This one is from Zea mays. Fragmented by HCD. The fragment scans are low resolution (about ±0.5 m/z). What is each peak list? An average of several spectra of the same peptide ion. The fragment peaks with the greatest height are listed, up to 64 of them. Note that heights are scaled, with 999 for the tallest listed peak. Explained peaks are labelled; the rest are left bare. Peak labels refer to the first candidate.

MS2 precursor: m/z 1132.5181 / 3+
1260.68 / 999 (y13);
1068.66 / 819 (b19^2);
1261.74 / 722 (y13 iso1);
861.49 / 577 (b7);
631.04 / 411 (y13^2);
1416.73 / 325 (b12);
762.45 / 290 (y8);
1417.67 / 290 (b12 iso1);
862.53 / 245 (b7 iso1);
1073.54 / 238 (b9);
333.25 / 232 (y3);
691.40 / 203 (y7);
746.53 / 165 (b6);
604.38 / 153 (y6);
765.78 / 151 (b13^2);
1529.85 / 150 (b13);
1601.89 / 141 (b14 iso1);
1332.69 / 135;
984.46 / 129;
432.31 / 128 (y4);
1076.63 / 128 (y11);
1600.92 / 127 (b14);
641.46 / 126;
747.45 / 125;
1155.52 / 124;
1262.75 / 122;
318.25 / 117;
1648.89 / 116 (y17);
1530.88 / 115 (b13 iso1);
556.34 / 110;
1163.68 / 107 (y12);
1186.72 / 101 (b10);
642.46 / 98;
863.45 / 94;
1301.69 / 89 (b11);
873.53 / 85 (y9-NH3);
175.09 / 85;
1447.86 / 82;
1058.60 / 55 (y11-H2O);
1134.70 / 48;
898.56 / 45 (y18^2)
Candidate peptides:
* LYRPTDDPDLDDIAFSDDAPSDAQASTAVEGK | secure
Chemical formula: C144H219N37O58
Intensity explained: 84%
Order not shown by the fragments: L1-D6, P8-D9, S16-A19, D22-Q24, T27-A28, E30-K32